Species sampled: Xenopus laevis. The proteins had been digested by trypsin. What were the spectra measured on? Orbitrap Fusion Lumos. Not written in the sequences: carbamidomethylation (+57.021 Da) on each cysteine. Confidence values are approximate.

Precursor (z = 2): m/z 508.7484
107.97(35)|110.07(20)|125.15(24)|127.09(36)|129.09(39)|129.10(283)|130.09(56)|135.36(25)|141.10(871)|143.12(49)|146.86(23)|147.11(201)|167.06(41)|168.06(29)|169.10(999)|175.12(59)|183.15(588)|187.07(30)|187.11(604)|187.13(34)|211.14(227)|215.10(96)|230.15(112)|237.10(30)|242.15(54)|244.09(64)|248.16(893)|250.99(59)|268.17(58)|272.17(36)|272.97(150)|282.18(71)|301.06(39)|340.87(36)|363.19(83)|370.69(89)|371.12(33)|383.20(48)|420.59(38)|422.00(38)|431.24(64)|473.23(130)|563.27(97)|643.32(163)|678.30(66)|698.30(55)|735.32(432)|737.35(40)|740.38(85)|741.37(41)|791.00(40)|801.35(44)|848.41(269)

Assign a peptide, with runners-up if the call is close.
APLGDAEDTK
Confidence: secure

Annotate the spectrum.
b_2+ 169.10
y_2+ 248.16
a_2+ 141.10
int PL-CO 183.15
y_7+ 735.32
y_1-H2O+ 129.10
y_8+ 848.41
int PL 211.14
y_1+ 147.11
y_9++ 473.23
y_2-H2O+ 230.15
y_5+ 563.27
y_3+ 363.19
b_3+ 282.18
y_6+ 678.30
int GDA 244.09
int PLG 268.17
y_1-NH3+ 130.09
int PLGD 383.20
int DA 187.07

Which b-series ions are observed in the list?
b2 and b3.

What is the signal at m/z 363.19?
m/z 363.19: y_3+, the last 3 residues (DTK), charge 1+.

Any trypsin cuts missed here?
Missed sites: 0.

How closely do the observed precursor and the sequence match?
Since the calculated m/z is 508.7484, the error works out to 0.0 ppm.